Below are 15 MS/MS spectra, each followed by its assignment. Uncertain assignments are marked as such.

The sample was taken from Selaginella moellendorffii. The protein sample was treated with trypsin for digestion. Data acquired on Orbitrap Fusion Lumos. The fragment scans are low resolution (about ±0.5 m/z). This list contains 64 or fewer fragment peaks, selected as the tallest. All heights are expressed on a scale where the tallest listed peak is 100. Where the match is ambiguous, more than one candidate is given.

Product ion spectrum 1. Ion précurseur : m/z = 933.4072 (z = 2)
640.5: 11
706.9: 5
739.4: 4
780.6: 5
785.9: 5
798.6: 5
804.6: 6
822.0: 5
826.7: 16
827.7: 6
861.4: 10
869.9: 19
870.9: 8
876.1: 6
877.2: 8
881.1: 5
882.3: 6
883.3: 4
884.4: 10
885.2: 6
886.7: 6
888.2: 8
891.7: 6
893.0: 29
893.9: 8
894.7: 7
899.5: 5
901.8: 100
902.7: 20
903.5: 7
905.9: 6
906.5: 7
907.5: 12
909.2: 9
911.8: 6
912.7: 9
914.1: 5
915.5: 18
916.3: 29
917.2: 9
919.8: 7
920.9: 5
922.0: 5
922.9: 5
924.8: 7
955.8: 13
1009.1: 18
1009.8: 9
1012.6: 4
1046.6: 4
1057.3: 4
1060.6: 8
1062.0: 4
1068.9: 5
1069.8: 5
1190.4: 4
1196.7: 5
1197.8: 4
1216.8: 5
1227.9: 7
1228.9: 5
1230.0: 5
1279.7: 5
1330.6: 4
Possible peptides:
* [Acetyl]-ASM[Oxidation]TSDM[Oxidation]IESVQEAHR (very likely, 90%)
Theoretical neutral mass: 1864.7931 Da
Residues whose order the peaks leave open: A1-M7, S10-V11, Q12-R16
Fragment annotation: y_5 (640.5) | y_7 (826.7) | y_8 (955.8) | y_9 (1068.9) | b_7 (798.6) | b_7-H2O (780.6) | y_7 iso1 (827.7)

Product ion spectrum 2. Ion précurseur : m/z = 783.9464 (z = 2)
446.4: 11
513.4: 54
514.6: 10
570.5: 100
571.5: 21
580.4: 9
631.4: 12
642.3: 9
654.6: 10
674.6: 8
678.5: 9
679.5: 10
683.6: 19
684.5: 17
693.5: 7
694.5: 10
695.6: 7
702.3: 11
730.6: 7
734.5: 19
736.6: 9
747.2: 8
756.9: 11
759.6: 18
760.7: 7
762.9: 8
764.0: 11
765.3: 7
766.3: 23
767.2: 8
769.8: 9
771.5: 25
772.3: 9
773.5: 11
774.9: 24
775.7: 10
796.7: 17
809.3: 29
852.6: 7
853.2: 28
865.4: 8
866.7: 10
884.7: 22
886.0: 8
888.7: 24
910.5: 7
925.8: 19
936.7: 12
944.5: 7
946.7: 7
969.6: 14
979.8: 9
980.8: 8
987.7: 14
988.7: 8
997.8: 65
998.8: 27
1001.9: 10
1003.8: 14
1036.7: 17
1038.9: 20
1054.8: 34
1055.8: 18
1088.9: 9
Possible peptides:
* ALDTGAIELLGPAGIR (very likely, 90%)
Theoretical neutral mass: 1565.8777 Da
Species: Selaginella moellendorffii
Residues whose order the peaks leave open: A1-A6, P12-R16
Fragment annotation: y_5 (513.4) | y_6 (570.5) | y_7 (683.6) | y_8 (796.7) | y_9 (925.8) | y_10 (1038.9) | b_8 (771.5) | b_9 (884.7) | b_10 (997.8) | b_11 (1054.8) | b_9-H2O (866.7) | b_10-H2O (979.8) | b_11-H2O (1036.7) | y_5 iso1 (514.6) | y_6 iso1 (571.5) | b_10 iso1 (998.8) | b_11 iso1 (1055.8)

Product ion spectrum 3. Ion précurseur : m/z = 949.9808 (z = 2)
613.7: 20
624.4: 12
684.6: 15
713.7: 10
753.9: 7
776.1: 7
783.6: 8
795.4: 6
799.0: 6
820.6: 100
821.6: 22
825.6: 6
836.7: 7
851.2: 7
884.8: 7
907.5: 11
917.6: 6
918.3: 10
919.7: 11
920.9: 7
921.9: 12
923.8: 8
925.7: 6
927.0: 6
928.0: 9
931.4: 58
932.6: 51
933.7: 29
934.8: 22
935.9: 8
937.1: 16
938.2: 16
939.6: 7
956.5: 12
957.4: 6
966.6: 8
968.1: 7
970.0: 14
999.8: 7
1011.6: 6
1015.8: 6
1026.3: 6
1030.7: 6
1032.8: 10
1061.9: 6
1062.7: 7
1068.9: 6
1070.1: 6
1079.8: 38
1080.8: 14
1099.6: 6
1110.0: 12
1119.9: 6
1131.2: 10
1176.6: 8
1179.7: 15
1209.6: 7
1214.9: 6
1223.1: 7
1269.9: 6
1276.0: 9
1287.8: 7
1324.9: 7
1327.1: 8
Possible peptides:
* LAMQEFM[Oxidation]VLPVGASSFR (very likely, 90%)
Theoretical neutral mass: 1897.9430 Da
Residues whose order the peaks leave open: L1-E5, G12-R17
Fragment annotation: y_6 (624.4) | y_8 (820.6) | y_10 (1032.8) | y_11 (1179.7) | y_12 (1327.1) | b_8 (966.6) | b_9 (1079.8) | b_10 (1176.6) | b_11 (1276.0) | y_10-NH3 (1015.8) | b_9-NH3 (1062.7) | y_8 iso1 (821.6) | b_9 iso1 (1080.8)

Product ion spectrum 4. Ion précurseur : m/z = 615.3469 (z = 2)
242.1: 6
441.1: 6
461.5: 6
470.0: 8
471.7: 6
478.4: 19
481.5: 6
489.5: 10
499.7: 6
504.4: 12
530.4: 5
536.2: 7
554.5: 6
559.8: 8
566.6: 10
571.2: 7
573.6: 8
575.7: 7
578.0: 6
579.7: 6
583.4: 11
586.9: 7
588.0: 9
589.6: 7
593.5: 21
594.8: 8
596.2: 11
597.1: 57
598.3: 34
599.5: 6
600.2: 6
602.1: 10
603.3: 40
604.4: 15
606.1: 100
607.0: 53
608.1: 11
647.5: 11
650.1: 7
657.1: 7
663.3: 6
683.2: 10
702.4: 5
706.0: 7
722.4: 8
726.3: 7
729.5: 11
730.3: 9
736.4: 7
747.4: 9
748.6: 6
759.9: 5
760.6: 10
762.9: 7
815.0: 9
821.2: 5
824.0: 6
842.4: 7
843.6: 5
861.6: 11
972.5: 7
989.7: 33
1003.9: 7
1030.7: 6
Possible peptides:
* ILATALSAGQER (toss-up, 60%)
* none of these (toss-up, 40%)
Fragment annotation: y_4 (489.5) | y_6 (647.5) | y_7 (760.6) | b_6 (583.4) | p-H2O²⁺ (606.1)

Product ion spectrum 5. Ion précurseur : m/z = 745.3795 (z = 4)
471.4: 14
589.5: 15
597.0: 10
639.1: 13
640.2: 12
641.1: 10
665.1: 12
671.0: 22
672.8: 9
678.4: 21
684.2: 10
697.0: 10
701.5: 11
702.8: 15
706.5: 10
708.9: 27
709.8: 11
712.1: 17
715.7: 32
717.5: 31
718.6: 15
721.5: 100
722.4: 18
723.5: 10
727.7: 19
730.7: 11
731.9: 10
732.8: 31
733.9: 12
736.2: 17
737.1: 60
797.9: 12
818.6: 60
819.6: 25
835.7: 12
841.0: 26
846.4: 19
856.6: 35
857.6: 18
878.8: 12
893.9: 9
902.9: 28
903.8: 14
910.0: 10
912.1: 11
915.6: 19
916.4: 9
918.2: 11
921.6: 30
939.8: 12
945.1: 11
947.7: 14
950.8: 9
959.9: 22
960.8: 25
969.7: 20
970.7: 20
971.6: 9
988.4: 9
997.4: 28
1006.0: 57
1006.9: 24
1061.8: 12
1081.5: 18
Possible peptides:
* LDELKQEIPEKHETINNETQELEAK (near certain, 99%)
Theoretical neutral mass: 2977.4880 Da
Species: Selaginella moellendorffii
Residues whose order the peaks leave open: L1-L4, K5-E7, P9-T14, E21-K25
Fragment annotation: y_5 (589.5) | y_6 (717.5) | y_7 (818.6) | y_8 (947.7) | y_9 (1061.8) | y_17²⁺ (1006.0) | b_4 (471.4) | b_7 (856.6) | b_8 (969.7) | b_14²⁺ (846.4) | b_15²⁺ (902.9) | b_16²⁺ (959.9) | b_18³⁺ (721.5) | y_6 iso1 (718.6) | y_7 iso1 (819.6) | b_7 iso1 (857.6)

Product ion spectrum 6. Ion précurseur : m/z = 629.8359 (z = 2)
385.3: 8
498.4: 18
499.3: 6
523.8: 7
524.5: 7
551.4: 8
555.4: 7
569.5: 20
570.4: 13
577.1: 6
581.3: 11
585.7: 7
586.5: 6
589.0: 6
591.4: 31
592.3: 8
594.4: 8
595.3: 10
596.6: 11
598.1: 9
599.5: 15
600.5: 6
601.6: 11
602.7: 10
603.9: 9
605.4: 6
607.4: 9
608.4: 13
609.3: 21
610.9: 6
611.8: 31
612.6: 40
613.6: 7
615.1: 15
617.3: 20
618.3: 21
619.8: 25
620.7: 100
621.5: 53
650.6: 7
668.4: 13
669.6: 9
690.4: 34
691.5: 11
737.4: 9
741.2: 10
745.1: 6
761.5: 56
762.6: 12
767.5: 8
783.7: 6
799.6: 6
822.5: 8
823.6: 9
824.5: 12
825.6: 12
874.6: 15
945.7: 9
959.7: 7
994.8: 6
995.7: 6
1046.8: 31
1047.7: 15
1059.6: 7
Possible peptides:
* IVTAIAVDEDGR (near certain, 99%)
Theoretical neutral mass: 1257.6565 Da
Species: Selaginella moellendorffii
Residues whose order the peaks leave open: I1-V2, E9-R12
Fragment annotation: y_5 (591.4) | y_6 (690.4) | y_7 (761.5) | y_8 (874.6) | y_9 (945.7) | y_10 (1046.8) | b_4 (385.3) | b_5 (498.4) | b_6 (569.5) | b_7 (668.4) | b_8 (783.7) | b_6-H2O (551.4) | b_7-H2O (650.6) | p-H2O²⁺ (620.7) | b_5 iso1 (499.3) | y_5 iso1 (592.3) | y_6 iso1 (691.5) | y_7 iso1 (762.6) | y_10 iso1 (1047.7)

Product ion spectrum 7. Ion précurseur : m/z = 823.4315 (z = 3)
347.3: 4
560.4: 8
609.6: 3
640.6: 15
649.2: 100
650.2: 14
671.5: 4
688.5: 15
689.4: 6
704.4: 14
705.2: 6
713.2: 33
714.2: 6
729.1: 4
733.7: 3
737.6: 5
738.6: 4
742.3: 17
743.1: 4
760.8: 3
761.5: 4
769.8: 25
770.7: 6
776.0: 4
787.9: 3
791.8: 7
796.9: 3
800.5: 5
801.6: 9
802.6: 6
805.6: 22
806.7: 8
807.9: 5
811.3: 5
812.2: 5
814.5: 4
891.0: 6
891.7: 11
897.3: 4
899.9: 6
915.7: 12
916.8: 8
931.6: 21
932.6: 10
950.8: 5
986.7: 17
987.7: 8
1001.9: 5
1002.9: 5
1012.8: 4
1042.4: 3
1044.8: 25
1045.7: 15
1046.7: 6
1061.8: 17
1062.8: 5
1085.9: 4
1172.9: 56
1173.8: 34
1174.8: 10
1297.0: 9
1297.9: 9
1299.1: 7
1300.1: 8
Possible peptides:
* LGEIEEFILQPNVANLQNVGDR (near certain, 99%)
Theoretical neutral mass: 2467.2707 Da
Residues whose order the peaks leave open: L1-E6, F7-I8, P11-V13, N18-V19, G20-R22
Fragment annotation: y_3 (347.3) | y_5 (560.4) | y_6 (688.5) | y_7 (801.6) | y_8 (915.7) | y_9 (986.7) | y_12 (1297.0) | y_12²⁺ (649.2) | y_13²⁺ (713.2) | y_14²⁺ (769.8) | y_16²⁺ (899.9) | b_8 (931.6) | b_9 (1044.8) | b_10 (1172.9) | b_13²⁺ (742.3) | b_19²⁺ (1061.8) | b_7-H2O (800.5) | y_6 iso1 (689.4) | y_8 iso1 (916.8) | b_8 iso1 (932.6) | y_9 iso1 (987.7) | b_9 iso1 (1045.7) | b_10 iso1 (1173.8) | y_12 iso1 (1297.9)

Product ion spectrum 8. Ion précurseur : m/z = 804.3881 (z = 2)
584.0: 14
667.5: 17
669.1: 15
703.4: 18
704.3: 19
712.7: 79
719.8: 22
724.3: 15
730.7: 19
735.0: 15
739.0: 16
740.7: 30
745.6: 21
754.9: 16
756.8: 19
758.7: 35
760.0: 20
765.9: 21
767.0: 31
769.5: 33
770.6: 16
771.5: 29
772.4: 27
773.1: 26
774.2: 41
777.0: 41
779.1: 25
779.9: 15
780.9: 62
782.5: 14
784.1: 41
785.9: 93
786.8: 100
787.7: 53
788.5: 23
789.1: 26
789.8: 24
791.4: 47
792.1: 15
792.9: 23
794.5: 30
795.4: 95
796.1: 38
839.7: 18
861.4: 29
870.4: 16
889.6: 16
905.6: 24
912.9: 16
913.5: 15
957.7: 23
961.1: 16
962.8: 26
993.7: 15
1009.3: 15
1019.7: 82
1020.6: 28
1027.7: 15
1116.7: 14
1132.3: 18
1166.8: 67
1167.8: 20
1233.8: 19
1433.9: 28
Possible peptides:
* AISAVM[Oxidation]GGGEQTDSIR (near certain, 99%)
Theoretical neutral mass: 1606.7621 Da
Residues whose order the peaks leave open: A1-I2, A4-V5, G9-E10, Q11-D13, S14-I15
Fragment annotation: y_8 (905.6) | y_9 (962.8) | y_10 (1019.7) | y_11 (1166.8) | y_11²⁺ (584.0) | y_13²⁺ (669.1) | y_14²⁺ (712.7) | b_10 (889.6) | b_13 (1233.8) | b_15 (1433.9) | p-H2O²⁺ (795.4) | y_10 iso1 (1020.6) | y_11 iso1 (1167.8)

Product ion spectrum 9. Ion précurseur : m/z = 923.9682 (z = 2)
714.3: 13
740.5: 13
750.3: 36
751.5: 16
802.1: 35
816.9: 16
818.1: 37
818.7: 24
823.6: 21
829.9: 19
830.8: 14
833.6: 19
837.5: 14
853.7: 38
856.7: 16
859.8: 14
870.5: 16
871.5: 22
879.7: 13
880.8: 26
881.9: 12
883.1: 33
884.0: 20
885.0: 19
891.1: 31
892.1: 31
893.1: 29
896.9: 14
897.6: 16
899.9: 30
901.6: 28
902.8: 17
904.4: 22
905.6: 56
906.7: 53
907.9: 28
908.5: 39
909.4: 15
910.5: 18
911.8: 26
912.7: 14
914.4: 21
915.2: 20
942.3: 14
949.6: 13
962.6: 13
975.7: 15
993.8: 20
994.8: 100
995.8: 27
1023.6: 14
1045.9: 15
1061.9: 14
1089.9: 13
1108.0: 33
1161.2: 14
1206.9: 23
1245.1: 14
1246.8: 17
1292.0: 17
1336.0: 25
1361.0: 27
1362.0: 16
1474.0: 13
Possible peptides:
* YPILNSNINQDASEIR (very likely, 90%)
Theoretical neutral mass: 1845.9221 Da
Residues whose order the peaks leave open: Y1-N5, S6-N7, I8-R16
Fragment annotation: y_11 (1246.8) | b_7 (802.1)

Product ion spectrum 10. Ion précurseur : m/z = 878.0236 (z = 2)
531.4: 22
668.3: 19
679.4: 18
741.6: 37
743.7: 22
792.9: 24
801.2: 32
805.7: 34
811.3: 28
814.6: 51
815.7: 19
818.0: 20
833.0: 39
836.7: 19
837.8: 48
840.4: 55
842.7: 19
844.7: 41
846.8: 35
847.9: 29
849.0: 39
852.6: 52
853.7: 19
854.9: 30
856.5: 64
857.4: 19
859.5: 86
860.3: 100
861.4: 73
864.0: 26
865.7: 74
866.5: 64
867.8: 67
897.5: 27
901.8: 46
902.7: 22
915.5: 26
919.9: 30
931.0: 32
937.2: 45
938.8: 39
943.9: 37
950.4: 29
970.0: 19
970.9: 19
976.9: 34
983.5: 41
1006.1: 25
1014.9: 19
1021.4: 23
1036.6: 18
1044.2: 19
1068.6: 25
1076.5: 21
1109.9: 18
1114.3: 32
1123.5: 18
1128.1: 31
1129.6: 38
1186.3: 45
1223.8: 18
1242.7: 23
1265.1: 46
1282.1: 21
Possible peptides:
* TLVNSLLLSGLLENLR (very likely, 90%)
Theoretical neutral mass: 1754.0302 Da
Residues whose order the peaks leave open: T1-L7, G10-L12, E13-R16
Fragment annotation: y_4 (531.4) | y_7 (814.6) | y_8 (901.8) | y_9 (1014.9) | b_7 (741.6) | y_10-H2O (1109.9) | y_11-NH3 (1223.8) | b_8-H2O (836.7) | y_7 iso1 (815.7) | y_8 iso1 (902.7)

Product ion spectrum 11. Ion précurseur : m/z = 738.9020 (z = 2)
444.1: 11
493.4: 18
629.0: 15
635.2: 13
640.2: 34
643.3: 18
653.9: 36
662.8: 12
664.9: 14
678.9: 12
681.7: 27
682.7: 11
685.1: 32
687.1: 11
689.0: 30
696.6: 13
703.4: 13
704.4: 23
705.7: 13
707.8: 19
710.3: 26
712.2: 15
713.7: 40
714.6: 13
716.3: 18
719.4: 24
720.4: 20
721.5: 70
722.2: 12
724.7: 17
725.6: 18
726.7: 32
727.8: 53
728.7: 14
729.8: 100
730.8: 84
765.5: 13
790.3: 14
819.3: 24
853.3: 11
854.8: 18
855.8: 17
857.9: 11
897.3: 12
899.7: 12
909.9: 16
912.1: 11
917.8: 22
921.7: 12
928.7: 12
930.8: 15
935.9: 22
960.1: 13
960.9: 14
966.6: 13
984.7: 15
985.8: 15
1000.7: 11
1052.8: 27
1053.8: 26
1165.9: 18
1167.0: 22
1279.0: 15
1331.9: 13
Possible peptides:
* VVILSDDEIAFQK (very likely, 90%)
Theoretical neutral mass: 1475.7872 Da
Residues whose order the peaks leave open: I3-I9, A10-K13
Fragment annotation: y_4 (493.4) | y_11²⁺ (640.2) | p-H2O²⁺ (729.8)

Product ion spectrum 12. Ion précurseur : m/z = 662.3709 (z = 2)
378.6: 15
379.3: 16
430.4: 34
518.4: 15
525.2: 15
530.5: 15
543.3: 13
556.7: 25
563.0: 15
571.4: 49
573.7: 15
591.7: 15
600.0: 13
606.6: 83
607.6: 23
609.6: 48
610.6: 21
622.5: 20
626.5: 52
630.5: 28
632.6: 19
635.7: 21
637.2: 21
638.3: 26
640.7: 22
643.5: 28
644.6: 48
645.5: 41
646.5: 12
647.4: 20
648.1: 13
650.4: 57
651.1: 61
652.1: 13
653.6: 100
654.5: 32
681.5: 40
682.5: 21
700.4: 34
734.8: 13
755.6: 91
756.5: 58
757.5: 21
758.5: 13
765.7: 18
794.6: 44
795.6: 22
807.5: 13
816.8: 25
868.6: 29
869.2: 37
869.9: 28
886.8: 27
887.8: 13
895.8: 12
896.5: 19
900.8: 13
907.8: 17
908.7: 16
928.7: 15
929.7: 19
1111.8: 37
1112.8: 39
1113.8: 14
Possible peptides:
* LVGM[Oxidation]ILYETLR (very likely, 90%)
Theoretical neutral mass: 1322.7268 Da
Residues whose order the peaks leave open: L1-V2, G3-M4, E8-R11
Fragment annotation: y_4 (518.4) | y_5 (681.5) | y_6 (794.6) | y_7 (907.8) | y_9 (1111.8) | y_9²⁺ (556.7) | b_5 (530.5) | b_6 (643.5) | p-H2O²⁺ (653.6) | y_5 iso1 (682.5) | y_6 iso1 (795.6)

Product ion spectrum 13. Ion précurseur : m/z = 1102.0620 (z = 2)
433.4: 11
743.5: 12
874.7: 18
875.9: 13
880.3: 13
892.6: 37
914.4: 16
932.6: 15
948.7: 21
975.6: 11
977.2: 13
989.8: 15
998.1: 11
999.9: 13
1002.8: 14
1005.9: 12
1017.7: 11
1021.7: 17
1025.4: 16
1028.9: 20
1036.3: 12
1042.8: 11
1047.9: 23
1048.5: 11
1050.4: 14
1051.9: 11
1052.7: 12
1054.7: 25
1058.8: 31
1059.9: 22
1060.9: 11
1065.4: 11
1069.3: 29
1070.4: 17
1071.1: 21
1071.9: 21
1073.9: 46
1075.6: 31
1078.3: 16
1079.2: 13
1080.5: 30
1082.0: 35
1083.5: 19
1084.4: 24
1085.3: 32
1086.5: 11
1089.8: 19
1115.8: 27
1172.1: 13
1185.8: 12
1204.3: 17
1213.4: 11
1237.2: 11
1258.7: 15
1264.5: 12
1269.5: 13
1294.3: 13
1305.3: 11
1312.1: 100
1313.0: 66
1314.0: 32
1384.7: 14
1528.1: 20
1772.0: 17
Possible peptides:
* VTM[Oxidation]DTLSQPVGLQVDGIGSNR (very likely, 85%)
* none of these (long shot, 15%)
Theoretical neutral mass: 2202.0950 Da
Residues whose order the peaks leave open: T2-Q8, Q13-I17, G18-R21
Fragment annotation: y_4 (433.4) | y_10 (1058.8) | y_11 (1115.8) | y_13 (1312.1) | y_20²⁺ (1052.7) | b_8 (892.6) | b_9 (989.8) | b_12 (1258.7) | b_8-H2O (874.7) | y_10 iso1 (1059.9) | y_13 iso1 (1313.0)

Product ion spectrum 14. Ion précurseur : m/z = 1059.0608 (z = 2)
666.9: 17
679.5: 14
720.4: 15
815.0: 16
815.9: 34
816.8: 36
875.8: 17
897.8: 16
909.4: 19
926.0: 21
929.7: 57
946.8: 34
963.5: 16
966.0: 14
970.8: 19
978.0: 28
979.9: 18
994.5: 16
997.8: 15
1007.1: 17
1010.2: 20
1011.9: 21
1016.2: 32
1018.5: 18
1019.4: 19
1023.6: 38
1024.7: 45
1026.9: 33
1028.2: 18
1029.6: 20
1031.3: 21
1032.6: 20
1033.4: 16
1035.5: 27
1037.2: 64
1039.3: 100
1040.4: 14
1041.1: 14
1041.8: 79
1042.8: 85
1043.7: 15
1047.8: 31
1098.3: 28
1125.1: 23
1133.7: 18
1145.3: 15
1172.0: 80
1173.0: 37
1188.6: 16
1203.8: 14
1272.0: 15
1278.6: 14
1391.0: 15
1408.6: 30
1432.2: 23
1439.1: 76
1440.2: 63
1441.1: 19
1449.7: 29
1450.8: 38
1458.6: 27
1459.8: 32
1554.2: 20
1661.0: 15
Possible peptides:
* TSIFDDPAVEIQELTAVIR (very likely, 90%)
Theoretical neutral mass: 2116.1052 Da
Residues whose order the peaks leave open: T1-D5, P7-V9, Q12-R19
Fragment annotation: y_8 (929.7) | y_9 (1042.8) | y_10 (1172.0) | y_13 (1439.1) | y_13²⁺ (720.4) | y_14 (1554.2) | b_6 (679.5) | b_9 (946.8) | y_9 iso1 (1043.7) | y_10 iso1 (1173.0) | y_13 iso1 (1440.2)

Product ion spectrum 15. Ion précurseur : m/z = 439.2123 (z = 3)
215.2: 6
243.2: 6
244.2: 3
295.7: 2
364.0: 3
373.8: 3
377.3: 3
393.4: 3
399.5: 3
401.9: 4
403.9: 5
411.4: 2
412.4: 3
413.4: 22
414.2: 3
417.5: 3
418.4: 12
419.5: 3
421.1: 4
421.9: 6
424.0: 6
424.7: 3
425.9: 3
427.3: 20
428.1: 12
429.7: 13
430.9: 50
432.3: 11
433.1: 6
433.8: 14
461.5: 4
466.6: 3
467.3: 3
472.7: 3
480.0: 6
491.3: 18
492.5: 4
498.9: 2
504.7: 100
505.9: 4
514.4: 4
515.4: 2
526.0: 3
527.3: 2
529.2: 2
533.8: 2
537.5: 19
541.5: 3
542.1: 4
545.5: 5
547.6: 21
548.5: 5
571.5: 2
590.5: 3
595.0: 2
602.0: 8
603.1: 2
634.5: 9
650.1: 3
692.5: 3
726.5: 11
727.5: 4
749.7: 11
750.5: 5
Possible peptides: unassigned